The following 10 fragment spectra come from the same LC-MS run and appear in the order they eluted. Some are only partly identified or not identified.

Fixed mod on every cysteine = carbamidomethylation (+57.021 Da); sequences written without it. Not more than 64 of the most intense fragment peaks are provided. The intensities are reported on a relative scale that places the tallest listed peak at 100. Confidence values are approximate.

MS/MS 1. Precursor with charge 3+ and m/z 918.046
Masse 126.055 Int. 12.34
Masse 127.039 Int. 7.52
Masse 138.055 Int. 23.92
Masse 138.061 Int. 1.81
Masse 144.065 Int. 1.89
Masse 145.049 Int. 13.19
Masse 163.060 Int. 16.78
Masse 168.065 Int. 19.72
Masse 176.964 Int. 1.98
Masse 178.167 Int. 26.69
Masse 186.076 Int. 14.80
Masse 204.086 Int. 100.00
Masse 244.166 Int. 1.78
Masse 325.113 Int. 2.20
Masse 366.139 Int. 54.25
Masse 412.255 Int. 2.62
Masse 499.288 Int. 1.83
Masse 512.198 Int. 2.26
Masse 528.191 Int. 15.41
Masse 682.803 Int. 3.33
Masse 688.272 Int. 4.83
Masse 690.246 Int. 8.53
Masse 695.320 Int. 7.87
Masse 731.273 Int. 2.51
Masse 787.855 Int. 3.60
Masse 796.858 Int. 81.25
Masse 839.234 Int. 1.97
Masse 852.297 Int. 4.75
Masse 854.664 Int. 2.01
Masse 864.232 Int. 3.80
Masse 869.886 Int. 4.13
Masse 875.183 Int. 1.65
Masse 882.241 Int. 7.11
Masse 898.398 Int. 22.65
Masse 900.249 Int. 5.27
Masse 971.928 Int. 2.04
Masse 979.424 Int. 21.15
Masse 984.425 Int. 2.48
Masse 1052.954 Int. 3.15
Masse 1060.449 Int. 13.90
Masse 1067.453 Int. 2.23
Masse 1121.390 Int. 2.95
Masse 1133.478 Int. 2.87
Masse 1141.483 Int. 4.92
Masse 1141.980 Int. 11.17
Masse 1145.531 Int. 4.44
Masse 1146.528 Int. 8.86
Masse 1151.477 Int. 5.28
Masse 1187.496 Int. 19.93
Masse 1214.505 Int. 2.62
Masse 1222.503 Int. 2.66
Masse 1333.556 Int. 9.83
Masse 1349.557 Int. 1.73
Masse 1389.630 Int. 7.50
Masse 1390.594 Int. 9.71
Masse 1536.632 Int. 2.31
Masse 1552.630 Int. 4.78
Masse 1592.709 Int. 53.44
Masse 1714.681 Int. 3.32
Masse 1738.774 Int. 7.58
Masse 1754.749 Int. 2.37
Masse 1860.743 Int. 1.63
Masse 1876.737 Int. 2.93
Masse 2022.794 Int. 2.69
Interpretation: unidentified

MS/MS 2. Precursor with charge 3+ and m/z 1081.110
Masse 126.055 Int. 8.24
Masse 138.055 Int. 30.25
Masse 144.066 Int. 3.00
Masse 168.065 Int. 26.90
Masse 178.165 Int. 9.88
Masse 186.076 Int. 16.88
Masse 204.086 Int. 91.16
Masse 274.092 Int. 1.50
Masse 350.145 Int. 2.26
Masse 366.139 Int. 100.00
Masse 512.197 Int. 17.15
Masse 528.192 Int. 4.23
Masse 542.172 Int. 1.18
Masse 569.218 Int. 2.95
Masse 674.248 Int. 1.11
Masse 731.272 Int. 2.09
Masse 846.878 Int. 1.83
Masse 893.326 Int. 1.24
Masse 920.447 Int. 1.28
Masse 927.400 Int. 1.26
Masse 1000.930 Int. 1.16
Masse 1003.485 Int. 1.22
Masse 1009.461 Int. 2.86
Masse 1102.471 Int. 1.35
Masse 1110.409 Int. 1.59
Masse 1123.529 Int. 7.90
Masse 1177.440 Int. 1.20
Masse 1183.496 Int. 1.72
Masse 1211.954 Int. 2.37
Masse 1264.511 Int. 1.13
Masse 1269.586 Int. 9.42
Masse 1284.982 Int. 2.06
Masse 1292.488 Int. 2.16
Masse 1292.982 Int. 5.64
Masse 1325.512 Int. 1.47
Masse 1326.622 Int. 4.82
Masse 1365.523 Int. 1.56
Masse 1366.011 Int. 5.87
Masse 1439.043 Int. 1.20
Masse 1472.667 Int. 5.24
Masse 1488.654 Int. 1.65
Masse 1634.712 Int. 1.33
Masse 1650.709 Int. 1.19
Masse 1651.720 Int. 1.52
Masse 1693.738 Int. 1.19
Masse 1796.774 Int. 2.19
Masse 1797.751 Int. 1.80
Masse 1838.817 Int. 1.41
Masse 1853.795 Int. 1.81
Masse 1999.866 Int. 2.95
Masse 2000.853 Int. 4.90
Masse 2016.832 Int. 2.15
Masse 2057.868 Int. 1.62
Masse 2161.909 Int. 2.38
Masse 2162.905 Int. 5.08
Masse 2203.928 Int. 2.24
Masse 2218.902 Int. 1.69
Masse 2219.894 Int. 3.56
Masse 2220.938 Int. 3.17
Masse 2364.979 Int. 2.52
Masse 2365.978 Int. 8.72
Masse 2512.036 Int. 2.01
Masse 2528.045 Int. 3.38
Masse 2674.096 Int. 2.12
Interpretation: SGSAPSGGPSRLSSSSSSESGSSSSSGSSSDSSDSE - very low
Peak identities: 1123.529 is b13-H2O | 1472.667 is b17-NH3

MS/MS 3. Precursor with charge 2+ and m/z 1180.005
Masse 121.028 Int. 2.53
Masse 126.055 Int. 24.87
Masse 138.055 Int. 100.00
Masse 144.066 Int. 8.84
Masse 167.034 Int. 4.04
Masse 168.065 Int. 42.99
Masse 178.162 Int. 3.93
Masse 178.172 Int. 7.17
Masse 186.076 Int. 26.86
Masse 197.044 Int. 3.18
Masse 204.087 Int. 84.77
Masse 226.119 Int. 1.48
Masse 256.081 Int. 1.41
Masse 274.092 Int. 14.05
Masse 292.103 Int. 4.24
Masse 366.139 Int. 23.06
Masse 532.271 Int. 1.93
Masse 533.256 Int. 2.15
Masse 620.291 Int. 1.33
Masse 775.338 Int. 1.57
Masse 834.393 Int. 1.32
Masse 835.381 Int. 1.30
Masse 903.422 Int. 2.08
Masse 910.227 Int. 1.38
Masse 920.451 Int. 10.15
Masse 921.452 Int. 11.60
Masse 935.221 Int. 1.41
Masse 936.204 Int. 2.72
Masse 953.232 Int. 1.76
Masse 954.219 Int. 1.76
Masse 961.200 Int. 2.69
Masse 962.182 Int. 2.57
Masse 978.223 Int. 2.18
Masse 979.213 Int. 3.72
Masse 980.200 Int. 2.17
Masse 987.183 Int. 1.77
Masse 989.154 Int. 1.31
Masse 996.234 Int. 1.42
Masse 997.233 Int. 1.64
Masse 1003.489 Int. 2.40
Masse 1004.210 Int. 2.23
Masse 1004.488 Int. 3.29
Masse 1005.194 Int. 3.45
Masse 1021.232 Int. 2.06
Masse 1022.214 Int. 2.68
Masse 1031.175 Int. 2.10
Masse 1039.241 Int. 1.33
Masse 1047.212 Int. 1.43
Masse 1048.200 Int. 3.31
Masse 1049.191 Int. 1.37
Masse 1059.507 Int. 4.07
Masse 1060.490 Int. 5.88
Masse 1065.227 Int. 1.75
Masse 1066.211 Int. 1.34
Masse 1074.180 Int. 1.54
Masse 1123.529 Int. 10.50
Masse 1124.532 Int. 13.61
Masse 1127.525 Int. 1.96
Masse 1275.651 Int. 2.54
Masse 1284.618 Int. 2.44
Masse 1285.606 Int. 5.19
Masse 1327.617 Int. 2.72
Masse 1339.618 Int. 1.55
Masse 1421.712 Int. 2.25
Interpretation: unknown

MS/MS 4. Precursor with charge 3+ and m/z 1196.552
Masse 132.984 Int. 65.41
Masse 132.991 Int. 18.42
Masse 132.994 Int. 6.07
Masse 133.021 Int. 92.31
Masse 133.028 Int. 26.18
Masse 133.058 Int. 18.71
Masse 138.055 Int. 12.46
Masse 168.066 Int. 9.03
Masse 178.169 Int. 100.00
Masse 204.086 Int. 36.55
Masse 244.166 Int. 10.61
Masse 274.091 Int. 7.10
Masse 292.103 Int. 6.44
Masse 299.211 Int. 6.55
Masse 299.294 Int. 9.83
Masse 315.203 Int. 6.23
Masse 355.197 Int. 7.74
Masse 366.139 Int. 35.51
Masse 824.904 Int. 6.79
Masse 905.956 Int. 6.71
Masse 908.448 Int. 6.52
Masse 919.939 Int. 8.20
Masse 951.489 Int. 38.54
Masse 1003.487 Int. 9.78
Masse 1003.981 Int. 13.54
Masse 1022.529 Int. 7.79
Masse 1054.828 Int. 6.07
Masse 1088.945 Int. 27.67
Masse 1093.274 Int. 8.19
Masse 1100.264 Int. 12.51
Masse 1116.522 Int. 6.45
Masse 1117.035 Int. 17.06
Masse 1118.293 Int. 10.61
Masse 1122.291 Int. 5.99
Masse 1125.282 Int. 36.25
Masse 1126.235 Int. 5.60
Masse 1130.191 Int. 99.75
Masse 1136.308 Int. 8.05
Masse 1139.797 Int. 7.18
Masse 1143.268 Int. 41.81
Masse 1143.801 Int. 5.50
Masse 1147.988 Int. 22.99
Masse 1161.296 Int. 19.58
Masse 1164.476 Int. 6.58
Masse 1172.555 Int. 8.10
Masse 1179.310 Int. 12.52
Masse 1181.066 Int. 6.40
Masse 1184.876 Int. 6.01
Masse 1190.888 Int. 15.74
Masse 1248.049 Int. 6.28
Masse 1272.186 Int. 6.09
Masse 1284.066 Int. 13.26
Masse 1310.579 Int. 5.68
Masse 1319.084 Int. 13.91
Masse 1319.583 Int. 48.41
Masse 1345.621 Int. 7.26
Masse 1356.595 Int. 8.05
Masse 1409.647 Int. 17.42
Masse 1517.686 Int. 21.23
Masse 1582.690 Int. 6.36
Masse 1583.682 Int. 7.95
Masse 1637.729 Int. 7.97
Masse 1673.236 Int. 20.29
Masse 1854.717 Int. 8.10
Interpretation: unassigned

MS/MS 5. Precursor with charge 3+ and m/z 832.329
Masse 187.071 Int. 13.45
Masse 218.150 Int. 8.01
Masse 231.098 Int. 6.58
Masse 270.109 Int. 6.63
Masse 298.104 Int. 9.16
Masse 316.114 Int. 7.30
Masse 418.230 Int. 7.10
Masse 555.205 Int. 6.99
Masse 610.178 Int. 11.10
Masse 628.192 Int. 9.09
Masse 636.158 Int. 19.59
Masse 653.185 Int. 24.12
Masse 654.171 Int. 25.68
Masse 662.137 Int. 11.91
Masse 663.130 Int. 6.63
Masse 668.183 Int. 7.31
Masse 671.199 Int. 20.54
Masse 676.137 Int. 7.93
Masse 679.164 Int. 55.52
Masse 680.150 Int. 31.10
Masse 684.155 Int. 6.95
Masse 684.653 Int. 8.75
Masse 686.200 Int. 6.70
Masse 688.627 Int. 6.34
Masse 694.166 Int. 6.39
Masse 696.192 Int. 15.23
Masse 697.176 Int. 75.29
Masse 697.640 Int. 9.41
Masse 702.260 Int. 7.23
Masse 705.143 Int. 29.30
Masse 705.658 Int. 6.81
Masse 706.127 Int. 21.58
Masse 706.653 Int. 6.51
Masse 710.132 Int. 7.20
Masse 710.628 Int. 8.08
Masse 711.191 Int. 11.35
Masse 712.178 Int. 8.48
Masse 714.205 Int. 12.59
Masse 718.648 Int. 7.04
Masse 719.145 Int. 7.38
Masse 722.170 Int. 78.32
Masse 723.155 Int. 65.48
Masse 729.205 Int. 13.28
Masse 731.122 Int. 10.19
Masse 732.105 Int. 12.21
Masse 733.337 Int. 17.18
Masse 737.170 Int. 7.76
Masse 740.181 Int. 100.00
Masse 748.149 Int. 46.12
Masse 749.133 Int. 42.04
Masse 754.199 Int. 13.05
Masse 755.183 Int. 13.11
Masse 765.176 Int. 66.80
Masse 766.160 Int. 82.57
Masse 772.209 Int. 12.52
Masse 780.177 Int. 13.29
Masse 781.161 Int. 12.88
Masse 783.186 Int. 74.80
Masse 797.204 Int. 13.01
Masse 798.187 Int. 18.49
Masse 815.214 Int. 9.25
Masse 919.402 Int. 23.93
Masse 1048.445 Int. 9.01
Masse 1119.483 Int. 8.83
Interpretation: EGEQEEEEGETEAEGEGEEAEAK - fairly high
Peak identities: 187.071 is b2 | 218.150 is y2 | 298.104 is b3-H2O | 316.114 is b3 | 418.230 is y4 | 555.205 is b5-H2O | 702.260 is b6 | 733.337 is y7 | 919.402 is y9 | 1048.445 is y10 | 1119.483 is y11

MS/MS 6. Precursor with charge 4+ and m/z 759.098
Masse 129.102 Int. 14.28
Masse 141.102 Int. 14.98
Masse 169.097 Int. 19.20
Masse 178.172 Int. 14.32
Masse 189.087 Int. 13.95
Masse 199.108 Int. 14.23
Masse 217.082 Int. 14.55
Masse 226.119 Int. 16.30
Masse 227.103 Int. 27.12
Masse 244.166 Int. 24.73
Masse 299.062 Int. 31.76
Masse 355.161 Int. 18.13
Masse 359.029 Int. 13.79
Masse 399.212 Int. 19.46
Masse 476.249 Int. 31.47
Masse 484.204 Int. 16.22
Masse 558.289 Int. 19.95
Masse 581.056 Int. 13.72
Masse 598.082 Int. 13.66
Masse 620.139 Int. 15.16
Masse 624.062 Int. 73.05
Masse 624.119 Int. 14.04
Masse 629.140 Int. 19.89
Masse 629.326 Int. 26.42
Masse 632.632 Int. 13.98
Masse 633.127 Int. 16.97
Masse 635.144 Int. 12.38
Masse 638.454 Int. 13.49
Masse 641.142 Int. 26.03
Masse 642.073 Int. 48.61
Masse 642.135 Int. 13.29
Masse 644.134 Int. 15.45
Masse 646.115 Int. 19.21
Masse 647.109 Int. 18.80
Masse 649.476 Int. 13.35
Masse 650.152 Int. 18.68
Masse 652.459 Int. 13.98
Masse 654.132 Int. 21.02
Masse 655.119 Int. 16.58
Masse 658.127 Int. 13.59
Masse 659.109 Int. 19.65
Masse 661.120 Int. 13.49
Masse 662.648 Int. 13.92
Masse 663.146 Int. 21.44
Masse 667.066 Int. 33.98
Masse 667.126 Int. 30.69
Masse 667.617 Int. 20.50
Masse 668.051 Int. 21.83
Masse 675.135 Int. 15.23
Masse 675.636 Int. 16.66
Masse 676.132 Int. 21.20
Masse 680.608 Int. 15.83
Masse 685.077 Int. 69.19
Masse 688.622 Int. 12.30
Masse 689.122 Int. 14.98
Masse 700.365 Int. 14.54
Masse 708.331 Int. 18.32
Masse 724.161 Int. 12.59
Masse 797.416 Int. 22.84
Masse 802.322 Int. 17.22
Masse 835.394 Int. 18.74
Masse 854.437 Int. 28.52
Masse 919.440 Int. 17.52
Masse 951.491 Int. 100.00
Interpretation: SEGAAEEQPEPAPAPEQEAAAPGPAAGGEAPK and a sodium ion in place of a proton (+21.982 Da), position not fixed by the fragments - low
Peak identities: 129.102 is y1-H2O | 189.087 is a2 | 217.082 is b2 | 226.119 is int. APG | 244.166 is y2 | 355.161 is int. EQP | 399.212 is y9++ | 476.249 is y11++ | 484.204 is int. EEQP | 558.289 is y6 | 629.326 is y7 | 700.365 is y8 | 797.416 is y9 | 802.322 is b8 | 835.394 is y18++ | 854.437 is y10 | 919.440 is y20++ | 951.491 is y11

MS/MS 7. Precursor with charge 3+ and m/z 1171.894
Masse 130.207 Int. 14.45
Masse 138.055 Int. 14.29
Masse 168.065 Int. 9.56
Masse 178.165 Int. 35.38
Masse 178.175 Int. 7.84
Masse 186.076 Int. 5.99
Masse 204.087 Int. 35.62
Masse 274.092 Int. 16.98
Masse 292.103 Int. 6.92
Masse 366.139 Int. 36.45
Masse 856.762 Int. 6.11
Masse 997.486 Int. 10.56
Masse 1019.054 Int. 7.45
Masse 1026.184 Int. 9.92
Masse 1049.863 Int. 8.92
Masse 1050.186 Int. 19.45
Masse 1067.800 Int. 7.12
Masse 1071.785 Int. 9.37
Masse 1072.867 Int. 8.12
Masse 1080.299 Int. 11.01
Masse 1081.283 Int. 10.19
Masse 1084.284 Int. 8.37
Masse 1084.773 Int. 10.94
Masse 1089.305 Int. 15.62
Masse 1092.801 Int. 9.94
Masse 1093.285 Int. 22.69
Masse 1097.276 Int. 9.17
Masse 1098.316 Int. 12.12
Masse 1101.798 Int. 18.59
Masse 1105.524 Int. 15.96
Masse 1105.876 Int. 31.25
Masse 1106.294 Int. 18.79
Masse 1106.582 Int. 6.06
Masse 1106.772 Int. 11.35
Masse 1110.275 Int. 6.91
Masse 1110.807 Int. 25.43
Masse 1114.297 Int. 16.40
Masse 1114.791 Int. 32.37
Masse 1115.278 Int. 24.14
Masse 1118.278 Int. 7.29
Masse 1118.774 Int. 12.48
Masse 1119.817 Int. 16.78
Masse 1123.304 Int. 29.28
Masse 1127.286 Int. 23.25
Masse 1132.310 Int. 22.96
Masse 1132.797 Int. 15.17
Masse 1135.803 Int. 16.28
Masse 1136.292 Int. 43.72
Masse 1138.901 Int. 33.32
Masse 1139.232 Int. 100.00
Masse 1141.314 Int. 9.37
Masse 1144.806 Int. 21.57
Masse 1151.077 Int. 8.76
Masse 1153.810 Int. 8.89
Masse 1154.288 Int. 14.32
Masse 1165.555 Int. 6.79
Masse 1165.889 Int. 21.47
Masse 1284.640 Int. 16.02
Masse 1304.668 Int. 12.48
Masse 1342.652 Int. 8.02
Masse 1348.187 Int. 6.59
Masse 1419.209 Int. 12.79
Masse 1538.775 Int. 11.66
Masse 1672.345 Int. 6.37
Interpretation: T(ph)PSPPEEPSPLPS(ph)PTASPNHTLAPASPAPVRPR isolated at M+1 - very low; or TPS(ph)PPEEPSPLPS(ph)PTASPNHTLAPASPAPVRPR isolated at M+1 - very low
Too few site-determining ions to place the modification firmly.
Peak identities under the best match: 1019.054 is y20++ | 1049.863 is y30+++ | 1138.901 is parent-H3PO4+++ | 1139.232 is parent-H3PO4+++ isotope | 1151.077 is y22++ | 1165.555 is parent-H2O+++ | 1165.889 is parent-NH3+++ | 1348.187 is y26++

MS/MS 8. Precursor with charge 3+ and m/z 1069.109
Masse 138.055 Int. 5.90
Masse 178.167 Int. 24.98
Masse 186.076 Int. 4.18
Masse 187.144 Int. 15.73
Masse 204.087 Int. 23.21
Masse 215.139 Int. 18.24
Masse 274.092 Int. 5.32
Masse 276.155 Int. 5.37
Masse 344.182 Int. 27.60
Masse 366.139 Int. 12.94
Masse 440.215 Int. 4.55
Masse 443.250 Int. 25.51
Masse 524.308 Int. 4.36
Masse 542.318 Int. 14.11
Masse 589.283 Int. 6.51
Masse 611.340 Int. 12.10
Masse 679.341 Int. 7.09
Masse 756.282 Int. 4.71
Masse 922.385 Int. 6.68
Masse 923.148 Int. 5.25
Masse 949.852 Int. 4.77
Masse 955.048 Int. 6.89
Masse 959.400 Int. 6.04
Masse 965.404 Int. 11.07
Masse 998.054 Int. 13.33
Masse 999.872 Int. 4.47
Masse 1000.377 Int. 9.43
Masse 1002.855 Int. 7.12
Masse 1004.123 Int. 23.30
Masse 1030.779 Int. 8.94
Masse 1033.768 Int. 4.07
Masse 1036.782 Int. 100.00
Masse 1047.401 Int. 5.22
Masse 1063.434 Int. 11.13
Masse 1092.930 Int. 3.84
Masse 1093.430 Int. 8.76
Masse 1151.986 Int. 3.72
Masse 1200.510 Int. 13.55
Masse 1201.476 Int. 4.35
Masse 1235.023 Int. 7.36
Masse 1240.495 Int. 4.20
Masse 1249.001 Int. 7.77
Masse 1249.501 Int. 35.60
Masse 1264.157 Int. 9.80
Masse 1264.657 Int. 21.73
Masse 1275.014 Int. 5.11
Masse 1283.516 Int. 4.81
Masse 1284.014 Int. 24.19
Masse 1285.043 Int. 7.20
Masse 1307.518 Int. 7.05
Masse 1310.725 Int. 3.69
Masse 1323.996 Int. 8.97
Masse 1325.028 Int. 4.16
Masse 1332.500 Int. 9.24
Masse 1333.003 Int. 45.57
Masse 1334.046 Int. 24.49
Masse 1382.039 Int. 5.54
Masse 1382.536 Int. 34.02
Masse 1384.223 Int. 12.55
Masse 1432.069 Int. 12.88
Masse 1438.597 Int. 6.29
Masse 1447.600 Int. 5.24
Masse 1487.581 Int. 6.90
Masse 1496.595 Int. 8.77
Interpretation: TLEVVS(ph)PSQSVTGSAGHT(ph)PYYQS(ph)PTDEK - medium; or TLEVVS(ph)PSQSVTGS(ph)AGHTPYYQS(ph)PTDEK - very low; or TLEVVS(ph)PSQSVT(ph)GSAGHTPYYQS(ph)PTDEK - very low
Too few site-determining ions to place the modification firmly.
Peak identities under the best match: 187.144 is a2 | 215.139 is b2 | 276.155 is y2 | 344.182 is b3 | 366.139 is int. VVS(ph) | 443.250 is b4 | 524.308 is b5-H2O | 542.318 is b5 | 589.283 is y5 | 611.340 is b6-H3PO4 | 756.282 is y6 | 999.872 is y17++ | 1000.377 is y17++ isotope | 1047.401 is y8 | 1063.434 is parent-NH3+++ | 1092.930 is y19++ | 1093.430 is y19++ isotope | 1240.495 is y22-NH3++ | 1249.001 is y22++ | 1283.516 is y23-H3PO4++ | 1307.518 is y10 | 1323.996 is y23-NH3++ | 1332.500 is y23++ | 1382.039 is y24++ | 1487.581 is y26-NH3++

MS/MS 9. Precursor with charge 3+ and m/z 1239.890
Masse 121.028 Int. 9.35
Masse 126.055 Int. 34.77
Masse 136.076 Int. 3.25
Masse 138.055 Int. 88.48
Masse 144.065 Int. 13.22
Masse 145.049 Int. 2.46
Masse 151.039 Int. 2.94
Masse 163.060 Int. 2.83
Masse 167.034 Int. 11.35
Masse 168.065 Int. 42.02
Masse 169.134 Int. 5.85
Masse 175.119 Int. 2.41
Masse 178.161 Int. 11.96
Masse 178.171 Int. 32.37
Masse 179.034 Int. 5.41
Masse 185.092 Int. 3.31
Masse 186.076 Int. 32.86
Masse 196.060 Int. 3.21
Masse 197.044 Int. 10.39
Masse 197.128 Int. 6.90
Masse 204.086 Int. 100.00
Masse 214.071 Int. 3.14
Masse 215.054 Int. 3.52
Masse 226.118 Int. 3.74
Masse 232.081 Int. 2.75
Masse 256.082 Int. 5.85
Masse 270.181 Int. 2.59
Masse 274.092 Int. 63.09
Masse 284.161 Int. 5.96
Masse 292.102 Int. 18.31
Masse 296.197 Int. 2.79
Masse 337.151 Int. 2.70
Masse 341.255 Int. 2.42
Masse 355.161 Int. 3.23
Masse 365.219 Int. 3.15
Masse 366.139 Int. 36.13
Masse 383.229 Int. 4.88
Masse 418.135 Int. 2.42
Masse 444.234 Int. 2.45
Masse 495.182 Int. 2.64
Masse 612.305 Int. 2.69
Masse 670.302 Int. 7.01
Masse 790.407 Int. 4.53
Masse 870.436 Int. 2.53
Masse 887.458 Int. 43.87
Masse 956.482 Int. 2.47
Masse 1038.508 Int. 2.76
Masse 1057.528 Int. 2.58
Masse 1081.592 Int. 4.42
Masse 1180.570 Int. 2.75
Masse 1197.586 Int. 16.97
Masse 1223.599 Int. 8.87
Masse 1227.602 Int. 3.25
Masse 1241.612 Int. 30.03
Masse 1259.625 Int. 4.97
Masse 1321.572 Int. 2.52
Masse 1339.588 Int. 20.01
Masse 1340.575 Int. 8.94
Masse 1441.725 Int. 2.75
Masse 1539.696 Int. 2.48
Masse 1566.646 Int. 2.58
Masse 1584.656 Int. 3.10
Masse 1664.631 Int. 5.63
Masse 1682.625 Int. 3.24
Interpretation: VGLVEDS(ph)PSTAGDGDDSPVVSLTVPSTS(ph)PPSSSGLSR isolated at M+1 - medium; or VGLVEDSPSTAGDGDDS(ph)PVVSLTVPSTS(ph)PPSSSGLSR isolated at M+1 - very low; or VGLVEDSPS(ph)TAGDGDDSPVVSLTVPSTS(ph)PPSSSGLSR isolated at M+1 - very low
Too few site-determining ions to place the modification firmly.
Peak identities under the best match: 175.119 is y1 | 270.181 is b3 | 444.234 is y9++ | 670.302 is y13++ | 790.407 is y8 | 870.436 is y9-NH3 | 887.458 is y9 | 956.482 is y10-H3PO4 | 1038.508 is b11-H3PO4 | 1057.528 is y11-H3PO4 | 1241.612 is y13-H3PO4 | 1321.572 is y13-H2O | 1339.588 is y13 | 1441.725 is y15-H3PO4 | 1539.696 is y15 | 1584.656 is b17-H3PO4 | 1664.631 is b17-H2O | 1682.625 is b17

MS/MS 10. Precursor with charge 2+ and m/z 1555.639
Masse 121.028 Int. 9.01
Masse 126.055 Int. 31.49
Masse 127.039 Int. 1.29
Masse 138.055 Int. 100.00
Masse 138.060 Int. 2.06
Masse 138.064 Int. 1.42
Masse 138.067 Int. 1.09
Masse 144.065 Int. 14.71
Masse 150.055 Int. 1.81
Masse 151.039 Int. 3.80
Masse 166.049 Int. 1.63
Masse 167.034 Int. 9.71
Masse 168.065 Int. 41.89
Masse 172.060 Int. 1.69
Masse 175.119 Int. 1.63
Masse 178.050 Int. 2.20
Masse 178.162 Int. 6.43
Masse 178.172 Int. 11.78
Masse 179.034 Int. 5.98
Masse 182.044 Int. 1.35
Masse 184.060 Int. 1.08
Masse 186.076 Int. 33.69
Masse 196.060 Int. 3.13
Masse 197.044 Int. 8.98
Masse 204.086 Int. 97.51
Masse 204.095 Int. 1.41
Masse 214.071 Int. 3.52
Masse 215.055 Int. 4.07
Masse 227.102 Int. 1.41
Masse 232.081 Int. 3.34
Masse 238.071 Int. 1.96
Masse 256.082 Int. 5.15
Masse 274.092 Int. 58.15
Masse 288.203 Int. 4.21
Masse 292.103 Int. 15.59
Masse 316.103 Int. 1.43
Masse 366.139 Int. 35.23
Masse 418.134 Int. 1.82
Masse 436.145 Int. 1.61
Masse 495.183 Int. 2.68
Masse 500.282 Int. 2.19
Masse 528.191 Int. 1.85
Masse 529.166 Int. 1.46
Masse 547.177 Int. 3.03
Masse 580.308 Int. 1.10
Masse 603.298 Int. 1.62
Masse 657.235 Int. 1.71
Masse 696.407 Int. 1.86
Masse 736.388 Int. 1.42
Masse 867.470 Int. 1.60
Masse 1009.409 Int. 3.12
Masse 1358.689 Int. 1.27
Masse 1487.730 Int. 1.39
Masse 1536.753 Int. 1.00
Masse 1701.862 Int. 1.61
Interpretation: DIY(ph)T(ph)M(ox)MGQNVT(ph)LECFALGNPVPDIR - very low; or DIY(ph)T(ph)MM(ox)GQNVT(ph)LECFALGNPVPDIR - very low
Too few site-determining ions to place the modification firmly.
Peak identities under the best match: 175.119 is y1 | 288.203 is y2 | 500.282 is y4 | 696.407 is y6 | 867.470 is y8 | 1358.689 is y12 | 1487.730 is y13

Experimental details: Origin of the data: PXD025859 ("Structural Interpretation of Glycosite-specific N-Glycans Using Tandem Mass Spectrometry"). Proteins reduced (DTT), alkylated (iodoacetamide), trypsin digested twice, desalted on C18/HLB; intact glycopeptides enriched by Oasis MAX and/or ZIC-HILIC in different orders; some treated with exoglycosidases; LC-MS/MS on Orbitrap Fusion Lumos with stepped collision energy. The sample: organism: Mus musculus; material: brain; treatment: untreated; extract: C18 desalting, MAX then HILIC glycopeptide enrichment. The proteins underwent trypsin digestion. MS instrument: Orbitrap Fusion Lumos | fragmentation: HCD.